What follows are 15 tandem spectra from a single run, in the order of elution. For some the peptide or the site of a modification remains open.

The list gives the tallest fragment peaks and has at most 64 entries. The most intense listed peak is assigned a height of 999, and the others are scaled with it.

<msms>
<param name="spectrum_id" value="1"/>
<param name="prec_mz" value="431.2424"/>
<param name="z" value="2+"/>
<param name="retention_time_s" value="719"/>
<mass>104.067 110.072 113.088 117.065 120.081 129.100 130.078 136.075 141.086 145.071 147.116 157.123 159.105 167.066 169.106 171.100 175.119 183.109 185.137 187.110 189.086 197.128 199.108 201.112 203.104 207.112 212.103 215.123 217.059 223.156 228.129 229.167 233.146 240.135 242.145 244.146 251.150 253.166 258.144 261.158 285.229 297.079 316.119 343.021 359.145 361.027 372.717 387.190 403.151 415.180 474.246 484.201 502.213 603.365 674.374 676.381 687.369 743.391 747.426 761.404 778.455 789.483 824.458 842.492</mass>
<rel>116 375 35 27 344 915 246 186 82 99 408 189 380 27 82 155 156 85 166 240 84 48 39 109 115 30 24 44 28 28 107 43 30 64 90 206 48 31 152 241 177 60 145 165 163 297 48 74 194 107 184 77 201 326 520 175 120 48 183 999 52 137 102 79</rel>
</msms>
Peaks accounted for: {"y6": 674.37, "y7": 761.40, "b2": 187.11, "b3": 258.14, "b4": 387.19, "b5": 502.21, "y7-18": 743.39, "b3-18": 240.14, "b5-18": 484.20, "internal-AEDV": 415.18}
Putative peptide: VSAEDVIK picked at isotope +1, 0.98
Theoretical neutral mass: 859.4651 Da

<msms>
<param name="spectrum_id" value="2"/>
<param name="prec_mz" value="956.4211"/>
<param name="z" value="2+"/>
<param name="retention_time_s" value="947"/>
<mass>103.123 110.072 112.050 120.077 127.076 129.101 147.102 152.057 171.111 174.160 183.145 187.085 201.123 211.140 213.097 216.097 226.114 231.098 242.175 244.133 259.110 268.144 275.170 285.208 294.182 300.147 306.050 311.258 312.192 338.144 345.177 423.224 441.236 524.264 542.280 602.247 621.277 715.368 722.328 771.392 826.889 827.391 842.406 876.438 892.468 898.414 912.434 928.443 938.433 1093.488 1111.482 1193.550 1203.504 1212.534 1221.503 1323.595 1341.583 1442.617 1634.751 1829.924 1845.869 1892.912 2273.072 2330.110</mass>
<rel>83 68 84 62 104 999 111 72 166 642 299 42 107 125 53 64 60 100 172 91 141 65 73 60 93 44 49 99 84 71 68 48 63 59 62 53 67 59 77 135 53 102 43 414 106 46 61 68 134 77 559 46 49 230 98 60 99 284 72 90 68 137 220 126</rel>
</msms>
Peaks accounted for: {"y5": 621.28, "y6": 722.33, "y9": 1111.48, "y10": 1212.53, "y11": 1341.58, "y12": 1442.62, "y14(2+)": 826.89, "y9-18": 1093.49, "y14-18": 1634.75, "a2": 231.10, "y14(2+) M+1": 827.39}
Putative peptide: EEPITETPYETSEEEK picked at isotope +1, 0.90
Theoretical neutral mass: 1909.8317 Da

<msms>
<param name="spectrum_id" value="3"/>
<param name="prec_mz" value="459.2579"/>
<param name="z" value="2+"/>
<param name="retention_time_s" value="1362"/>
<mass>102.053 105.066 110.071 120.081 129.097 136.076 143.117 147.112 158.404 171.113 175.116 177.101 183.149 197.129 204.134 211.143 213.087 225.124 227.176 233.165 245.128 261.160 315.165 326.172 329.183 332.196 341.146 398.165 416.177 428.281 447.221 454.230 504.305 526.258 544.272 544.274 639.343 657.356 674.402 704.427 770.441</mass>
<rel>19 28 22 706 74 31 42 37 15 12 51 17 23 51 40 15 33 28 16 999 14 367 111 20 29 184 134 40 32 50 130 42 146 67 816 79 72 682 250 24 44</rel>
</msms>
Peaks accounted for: {"y1": 147.11, "y2": 204.13, "y3": 332.20, "y4": 447.22, "y5": 544.27, "y6": 657.36, "y6(2+)": 329.18, "y7": 770.44, "b2": 261.16, "y3-17": 315.17, "y5-18": 526.26, "y6-18": 639.34, "a2": 233.17, "internal-LP-28": 183.15, "internal-LP": 211.14, "internal-PD": 213.09, "internal-IL": 227.18, "internal-LPD": 326.17, "internal-PDQ": 341.15, "internal-PDQG": 398.17, "internal-LPDQ": 454.23, "imm F": 120.08}
Putative peptide: FILPDQGK, 0.99
Theoretical neutral mass: 916.5018 Da
Termini: one end was not made by the enzyme

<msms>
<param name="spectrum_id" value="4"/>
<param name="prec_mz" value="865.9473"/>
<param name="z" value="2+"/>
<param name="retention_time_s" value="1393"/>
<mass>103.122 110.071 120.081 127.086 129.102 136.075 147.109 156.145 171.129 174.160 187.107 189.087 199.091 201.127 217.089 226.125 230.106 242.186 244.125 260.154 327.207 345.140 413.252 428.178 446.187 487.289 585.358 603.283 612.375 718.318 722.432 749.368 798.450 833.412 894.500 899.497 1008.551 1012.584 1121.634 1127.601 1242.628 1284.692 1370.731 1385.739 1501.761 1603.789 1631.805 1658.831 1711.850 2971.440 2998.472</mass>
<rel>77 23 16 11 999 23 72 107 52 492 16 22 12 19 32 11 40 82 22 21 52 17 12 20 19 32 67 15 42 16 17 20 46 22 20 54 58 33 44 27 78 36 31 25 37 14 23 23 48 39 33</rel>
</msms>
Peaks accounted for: {"y5": 612.38, "y7": 798.45, "y8": 899.50, "y9": 1012.58, "y10": 1127.60, "y11": 1242.63, "y12": 1370.73, "y13": 1501.76, "b5": 603.28, "b6": 718.32, "a2": 201.13}
Putative peptide: VEMKDDLTGEPLVQR picked at isotope +1, 0.90
Theoretical neutral mass: 1728.8716 Da
Probable co-eluting peptide: SEQTYINTAHPDLLK (2+), giving b3 345.14, b4 446.19, y5 585.36, y9 1008.55, y10 1121.63, y11 1284.69, y12 1385.74

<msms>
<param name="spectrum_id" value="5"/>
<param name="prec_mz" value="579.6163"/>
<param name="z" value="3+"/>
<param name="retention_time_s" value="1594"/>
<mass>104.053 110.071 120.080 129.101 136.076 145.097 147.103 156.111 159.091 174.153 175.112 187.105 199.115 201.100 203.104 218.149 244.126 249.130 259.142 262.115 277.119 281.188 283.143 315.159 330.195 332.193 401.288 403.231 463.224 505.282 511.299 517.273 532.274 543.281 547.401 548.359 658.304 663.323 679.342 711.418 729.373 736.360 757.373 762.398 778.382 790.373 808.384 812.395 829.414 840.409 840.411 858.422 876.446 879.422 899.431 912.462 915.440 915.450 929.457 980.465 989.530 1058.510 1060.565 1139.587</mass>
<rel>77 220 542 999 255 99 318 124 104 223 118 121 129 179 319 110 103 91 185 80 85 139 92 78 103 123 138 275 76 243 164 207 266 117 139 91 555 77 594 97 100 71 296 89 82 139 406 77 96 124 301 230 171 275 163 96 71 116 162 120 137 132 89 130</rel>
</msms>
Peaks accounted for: {"y2": 218.15, "y3": 332.19, "y4": 403.23, "y5": 532.27, "y6": 679.34, "y7": 808.38, "y8": 879.42, "y9": 980.47, "b5": 543.28, "b6": 658.30, "b7": 757.37, "b8": 858.42, "b9": 929.46, "b10": 1058.51, "y1-18": 129.10, "y7-18": 790.37, "b8-18": 840.41, "a7": 729.37, "imm F": 120.08}
Putative peptide: KLS(fo)GEDVTAEFEANAK, 0.75; or (fo)-KLSGEDVTAEFEANAK, 0.10

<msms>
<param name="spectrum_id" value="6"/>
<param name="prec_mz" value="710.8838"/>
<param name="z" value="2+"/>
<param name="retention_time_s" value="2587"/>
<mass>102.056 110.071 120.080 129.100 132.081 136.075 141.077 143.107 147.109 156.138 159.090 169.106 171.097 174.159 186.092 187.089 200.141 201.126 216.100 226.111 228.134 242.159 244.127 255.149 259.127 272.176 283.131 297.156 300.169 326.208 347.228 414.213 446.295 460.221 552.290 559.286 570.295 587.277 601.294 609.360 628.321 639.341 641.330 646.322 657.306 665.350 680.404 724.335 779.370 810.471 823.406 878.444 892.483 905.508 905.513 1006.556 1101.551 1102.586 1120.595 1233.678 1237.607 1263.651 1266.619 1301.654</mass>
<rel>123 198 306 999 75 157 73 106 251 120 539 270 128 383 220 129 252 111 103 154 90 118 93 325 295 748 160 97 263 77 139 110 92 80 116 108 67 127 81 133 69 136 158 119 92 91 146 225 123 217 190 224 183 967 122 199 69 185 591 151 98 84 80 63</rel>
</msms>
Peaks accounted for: {"y3": 347.23, "y4": 446.30, "y5": 609.36, "y8": 905.51, "y9": 1006.56, "y10": 1120.60, "y11": 1233.68, "b2": 300.17, "b3": 414.21, "y1-18": 129.10, "y10-18": 1102.59, "y10-17(2+)": 552.29, "a2": 272.18, "internal-PQA": 297.16, "internal-PQAY": 460.22, "internal-PQAYV": 559.29, "internal-PQAYVS": 646.32, "imm Y": 136.08, "imm W": 159.09}
Putative peptide: WLNTPQAYVSLK picked at isotope +1, 0.99
Theoretical neutral mass: 1418.7558 Da

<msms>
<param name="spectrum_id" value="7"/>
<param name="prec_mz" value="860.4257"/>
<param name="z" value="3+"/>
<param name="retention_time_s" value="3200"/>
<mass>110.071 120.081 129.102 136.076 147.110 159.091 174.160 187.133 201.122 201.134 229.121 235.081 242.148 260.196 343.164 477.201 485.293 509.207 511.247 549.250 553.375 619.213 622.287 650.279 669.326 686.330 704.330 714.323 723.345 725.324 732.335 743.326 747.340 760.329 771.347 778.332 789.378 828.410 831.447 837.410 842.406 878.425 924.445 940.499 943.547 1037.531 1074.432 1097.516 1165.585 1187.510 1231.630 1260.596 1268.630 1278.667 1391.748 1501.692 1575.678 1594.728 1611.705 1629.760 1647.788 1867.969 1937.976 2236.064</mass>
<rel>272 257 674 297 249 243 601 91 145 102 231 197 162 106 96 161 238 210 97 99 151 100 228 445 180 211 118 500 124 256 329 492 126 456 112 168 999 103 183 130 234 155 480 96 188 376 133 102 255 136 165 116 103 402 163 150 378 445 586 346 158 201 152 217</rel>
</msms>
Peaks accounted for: {"y7": 837.41, "y8": 924.45, "y9": 1037.53, "y10": 1165.59, "y11": 1278.67, "y12": 1391.75, "y16": 1867.97, "b9": 1074.43, "b10": 1187.51, "y1-18": 129.10, "imm H": 110.07, "imm Y": 136.08}
Putative peptide: M(ox)SNQYAPEHLILQISNAQDYVK picked at isotope +1, 0.55; or MSNQYAP(ox)EHLILQISNAQDYVK picked at isotope +1, 0.30

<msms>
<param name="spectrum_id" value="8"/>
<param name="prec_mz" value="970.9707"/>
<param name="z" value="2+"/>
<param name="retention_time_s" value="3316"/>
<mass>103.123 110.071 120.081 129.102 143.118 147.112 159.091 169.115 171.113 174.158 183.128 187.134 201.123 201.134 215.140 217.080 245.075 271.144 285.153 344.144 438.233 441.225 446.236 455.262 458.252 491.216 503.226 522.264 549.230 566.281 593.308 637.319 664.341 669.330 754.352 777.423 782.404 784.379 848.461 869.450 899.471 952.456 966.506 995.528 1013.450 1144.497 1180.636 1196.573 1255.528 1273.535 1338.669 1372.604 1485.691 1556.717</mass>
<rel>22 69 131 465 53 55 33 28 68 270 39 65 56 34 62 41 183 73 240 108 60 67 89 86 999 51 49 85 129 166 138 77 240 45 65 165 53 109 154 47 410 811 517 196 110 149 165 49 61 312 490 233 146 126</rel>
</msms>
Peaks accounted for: {"y1": 147.11, "y6": 566.28, "y7": 637.32, "y8": 784.38, "y10": 1013.45, "y11": 1144.50, "y12": 1273.54, "y13": 1372.60, "y14": 1485.69, "y15": 1556.72, "b2": 171.11, "b3": 285.15, "b5": 455.26, "y1-18": 129.10, "y12-18": 1255.53, "b5-17": 438.23, "a2": 143.12, "imm F": 120.08}
Putative peptide: GLNVALVEMNDFASGTSSK picked at isotope +1, 0.90
Theoretical neutral mass: 1938.9357 Da

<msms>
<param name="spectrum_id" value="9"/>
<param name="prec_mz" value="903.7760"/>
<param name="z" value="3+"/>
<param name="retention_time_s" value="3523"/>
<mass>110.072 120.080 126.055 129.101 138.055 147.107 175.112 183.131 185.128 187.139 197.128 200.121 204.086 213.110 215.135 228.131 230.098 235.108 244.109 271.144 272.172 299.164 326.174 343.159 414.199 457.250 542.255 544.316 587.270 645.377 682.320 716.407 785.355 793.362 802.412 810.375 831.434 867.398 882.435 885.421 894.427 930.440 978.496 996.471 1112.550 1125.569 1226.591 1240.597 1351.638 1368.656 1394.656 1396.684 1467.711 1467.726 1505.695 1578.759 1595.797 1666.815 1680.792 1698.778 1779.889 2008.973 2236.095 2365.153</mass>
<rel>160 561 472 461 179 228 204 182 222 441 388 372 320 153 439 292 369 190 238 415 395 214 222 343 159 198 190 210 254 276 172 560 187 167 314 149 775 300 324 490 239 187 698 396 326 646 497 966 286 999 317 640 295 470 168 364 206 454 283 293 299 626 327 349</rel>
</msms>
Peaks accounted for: {"y2": 272.17, "y5": 544.32, "y6": 645.38, "y7": 716.41, "y8": 831.43, "y9": 978.50, "y10": 1125.57, "y11": 1240.60, "y12": 1368.66, "y13": 1467.73, "y14": 1595.80, "y15": 1666.82, "y16": 1779.89, "y18": 2008.97, "y20": 2236.10, "y21": 2365.15, "b2": 215.14, "b5": 587.27, "y12-17": 1351.64, "y14-17": 1578.76, "y18-17(2+)": 996.47, "b2-18": 197.13, "b3-18": 326.17, "internal-LA": 185.13, "internal-NID": 343.16, "internal-DNLA": 414.20, "imm F": 120.08}
Putative peptide: LTEENIDNLAQVQDFFDATSGKPR picked at isotope +1, 0.98
Theoretical neutral mass: 2707.3089 Da

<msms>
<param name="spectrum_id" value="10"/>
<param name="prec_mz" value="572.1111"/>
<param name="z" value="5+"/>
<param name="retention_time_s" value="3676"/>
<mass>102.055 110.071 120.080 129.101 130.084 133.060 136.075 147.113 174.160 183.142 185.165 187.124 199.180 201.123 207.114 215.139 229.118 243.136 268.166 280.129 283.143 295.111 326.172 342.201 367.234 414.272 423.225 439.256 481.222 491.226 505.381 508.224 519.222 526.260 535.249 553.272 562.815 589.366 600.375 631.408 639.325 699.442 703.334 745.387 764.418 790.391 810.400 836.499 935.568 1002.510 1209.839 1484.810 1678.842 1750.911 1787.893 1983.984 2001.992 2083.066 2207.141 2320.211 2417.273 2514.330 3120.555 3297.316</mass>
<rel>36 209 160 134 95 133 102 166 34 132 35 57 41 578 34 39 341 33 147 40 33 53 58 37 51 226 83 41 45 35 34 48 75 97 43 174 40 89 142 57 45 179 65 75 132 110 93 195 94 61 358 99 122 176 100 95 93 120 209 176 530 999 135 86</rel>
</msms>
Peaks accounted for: {"y1": 147.11, "y4": 414.27, "y6": 600.38, "y7": 699.44, "y8": 836.50, "y9": 935.57, "y13": 1484.81, "y15": 1750.91, "y19": 2207.14, "y20": 2320.21, "y21": 2417.27, "y22": 2514.33, "b2": 229.12, "b3": 342.20, "b4": 439.26, "b7": 764.42, "y1-18": 129.10, "y1-17": 130.08, "a2": 201.12, "internal-PGI": 268.17, "internal-PLD": 326.17, "internal-VPGI": 367.23, "internal-PPLD": 423.23, "imm E": 102.06, "imm H": 110.07, "imm Y": 136.08}
Putative peptide: DLIPPLDILDHEKEYEVHVSVPGIK picked at isotope +1, 0.99
Theoretical neutral mass: 2854.5117 Da

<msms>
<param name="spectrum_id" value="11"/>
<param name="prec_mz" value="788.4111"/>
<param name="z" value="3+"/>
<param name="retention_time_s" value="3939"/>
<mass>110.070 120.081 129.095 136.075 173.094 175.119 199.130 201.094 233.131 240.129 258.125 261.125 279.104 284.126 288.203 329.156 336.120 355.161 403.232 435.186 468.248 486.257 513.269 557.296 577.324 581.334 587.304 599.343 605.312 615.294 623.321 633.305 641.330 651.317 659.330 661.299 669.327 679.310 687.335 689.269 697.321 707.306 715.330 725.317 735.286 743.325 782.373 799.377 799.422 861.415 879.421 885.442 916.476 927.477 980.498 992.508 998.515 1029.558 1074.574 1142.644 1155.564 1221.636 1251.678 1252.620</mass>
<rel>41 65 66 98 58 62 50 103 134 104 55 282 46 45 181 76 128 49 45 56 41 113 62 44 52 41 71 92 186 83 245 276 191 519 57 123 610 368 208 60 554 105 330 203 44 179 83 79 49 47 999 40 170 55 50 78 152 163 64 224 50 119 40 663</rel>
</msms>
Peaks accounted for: {"y1": 175.12, "y2": 288.20, "y3": 403.23, "y6": 782.37, "y7": 879.42, "y8": 992.51, "y9": 1155.56, "y10": 1252.62, "b5": 486.26, "b6": 599.34, "b8": 799.42, "b9": 927.48, "b10": 998.52, "y7-18": 861.42, "b3-18": 284.13, "b4-18": 355.16, "b5-18": 468.25, "b6-18": 581.33, "b10-18": 980.50, "a2": 173.09, "imm Y": 136.08}
Putative peptide: AETALIAEQAIPYIPTYDDLR, 0.99
Theoretical neutral mass: 2362.2056 Da
Termini: one end was not made by the enzyme

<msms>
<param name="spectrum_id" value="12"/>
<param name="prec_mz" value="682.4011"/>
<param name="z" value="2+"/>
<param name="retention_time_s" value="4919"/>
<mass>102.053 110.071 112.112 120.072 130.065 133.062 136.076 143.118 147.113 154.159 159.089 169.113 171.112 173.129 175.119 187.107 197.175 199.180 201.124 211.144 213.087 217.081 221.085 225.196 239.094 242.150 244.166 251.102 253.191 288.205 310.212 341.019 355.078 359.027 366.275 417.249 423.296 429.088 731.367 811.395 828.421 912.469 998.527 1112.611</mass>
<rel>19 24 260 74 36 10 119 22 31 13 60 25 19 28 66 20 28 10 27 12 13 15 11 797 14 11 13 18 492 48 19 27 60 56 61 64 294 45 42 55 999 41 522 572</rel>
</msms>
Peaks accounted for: {"y1": 175.12, "y2": 288.21, "y3": 417.25, "y6": 731.37, "y7": 828.42, "y9": 998.53, "b2": 253.19, "b3": 366.28, "b4": 423.30, "y7-17": 811.40, "a1": 112.11, "a2": 225.20, "internal-IG-28": 143.12, "internal-IG": 171.11, "internal-LP": 211.14}
Putative peptide: (+26)-LLIGLPAQDELR, 0.90
Theoretical neutral mass: 1362.7871 Da

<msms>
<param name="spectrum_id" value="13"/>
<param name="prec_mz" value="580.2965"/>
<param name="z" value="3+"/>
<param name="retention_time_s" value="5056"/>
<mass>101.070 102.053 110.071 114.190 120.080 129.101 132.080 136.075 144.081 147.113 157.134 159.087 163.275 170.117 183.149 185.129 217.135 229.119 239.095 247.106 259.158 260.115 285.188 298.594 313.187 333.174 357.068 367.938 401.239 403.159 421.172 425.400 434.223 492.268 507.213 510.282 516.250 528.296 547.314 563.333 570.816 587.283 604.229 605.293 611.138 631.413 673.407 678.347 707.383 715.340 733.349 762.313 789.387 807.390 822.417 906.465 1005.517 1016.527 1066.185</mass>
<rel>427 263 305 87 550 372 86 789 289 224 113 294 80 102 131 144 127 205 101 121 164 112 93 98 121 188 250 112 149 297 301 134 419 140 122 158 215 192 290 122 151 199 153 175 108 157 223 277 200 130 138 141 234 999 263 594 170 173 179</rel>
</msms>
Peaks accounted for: {"y1": 147.11, "y3": 333.17, "y4": 434.22, "y5": 547.31, "y6": 678.35, "y7": 807.39, "y8": 906.47, "y9": 1005.52, "b3": 421.17, "b5": 605.29, "b6": 733.35, "y1-18": 129.10, "y7-18": 789.39, "b3-18": 403.16, "b4-18": 516.25, "b5-18": 587.28, "b6-18": 715.34, "a1": 102.05, "internal-LA-28": 157.13, "internal-LA": 185.13, "internal-VE": 229.12, "internal-QLA": 313.19, "imm Q": 101.07, "imm Y": 136.08}
Putative peptide: EYQLAQVVEMLTGEK picked at isotope +1, 0.99
Theoretical neutral mass: 1736.8655 Da

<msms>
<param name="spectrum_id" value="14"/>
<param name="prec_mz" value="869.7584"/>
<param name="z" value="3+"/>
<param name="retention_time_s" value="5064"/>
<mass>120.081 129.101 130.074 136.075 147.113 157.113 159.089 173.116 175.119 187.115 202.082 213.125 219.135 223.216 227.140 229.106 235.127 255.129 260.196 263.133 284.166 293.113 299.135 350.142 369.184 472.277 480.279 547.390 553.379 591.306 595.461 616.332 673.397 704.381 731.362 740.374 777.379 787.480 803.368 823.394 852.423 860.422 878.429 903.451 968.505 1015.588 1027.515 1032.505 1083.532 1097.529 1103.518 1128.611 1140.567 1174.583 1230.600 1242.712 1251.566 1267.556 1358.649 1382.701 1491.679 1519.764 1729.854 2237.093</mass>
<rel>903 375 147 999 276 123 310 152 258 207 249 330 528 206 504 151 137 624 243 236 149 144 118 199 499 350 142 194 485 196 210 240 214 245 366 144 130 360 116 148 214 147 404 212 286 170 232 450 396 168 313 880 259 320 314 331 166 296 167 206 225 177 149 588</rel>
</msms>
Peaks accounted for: {"y1": 175.12, "y5": 591.31, "y6": 704.38, "y8": 968.51, "y9": 1083.53, "y10": 1230.60, "y15(2+)": 852.42, "b7": 903.45, "b8": 1032.51, "b9": 1103.52, "b10": 1174.58, "b12-18": 1358.65, "imm F": 120.08, "imm Y": 136.08}
Putative peptide: LRLEEFDEAATTFDTYLTDLSR picked at isotope +1, 0.90
Theoretical neutral mass: 2605.2548 Da

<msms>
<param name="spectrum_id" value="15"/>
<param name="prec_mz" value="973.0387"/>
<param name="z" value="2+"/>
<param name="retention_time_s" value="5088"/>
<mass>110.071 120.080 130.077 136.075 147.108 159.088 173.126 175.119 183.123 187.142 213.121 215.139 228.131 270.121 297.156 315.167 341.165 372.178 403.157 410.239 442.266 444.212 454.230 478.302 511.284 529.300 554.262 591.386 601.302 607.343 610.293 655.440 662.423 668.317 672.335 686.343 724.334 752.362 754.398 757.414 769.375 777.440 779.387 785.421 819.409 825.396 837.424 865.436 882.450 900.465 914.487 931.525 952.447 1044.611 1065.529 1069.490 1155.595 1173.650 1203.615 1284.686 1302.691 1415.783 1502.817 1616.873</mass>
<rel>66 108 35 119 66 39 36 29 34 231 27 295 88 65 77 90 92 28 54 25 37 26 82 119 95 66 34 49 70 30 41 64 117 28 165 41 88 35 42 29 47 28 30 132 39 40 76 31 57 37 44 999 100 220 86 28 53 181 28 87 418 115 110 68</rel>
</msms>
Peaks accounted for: {"y4": 478.30, "y5": 591.39, "y6": 662.42, "y9": 931.53, "y10": 1044.61, "y11": 1173.65, "y12": 1302.69, "y13": 1415.78, "y14": 1502.82, "b2": 215.14, "b4": 442.27, "b5": 529.30, "b8": 900.47, "y12-18": 1284.69, "b5-18": 511.28, "b7-17": 754.40, "b8-18": 882.45, "a2": 187.14, "internal-LNS-18": 297.16, "internal-LNS": 315.17, "internal-IEE": 372.18, "internal-PGDAL": 454.23, "internal-PGDALF": 601.30, "imm F": 120.08}
Putative peptide: TLLNSIEELPGDALFAIK picked at isotope +1, 0.99
Theoretical neutral mass: 1943.0615 Da

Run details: Proteins were subjected to digestion with trypsin.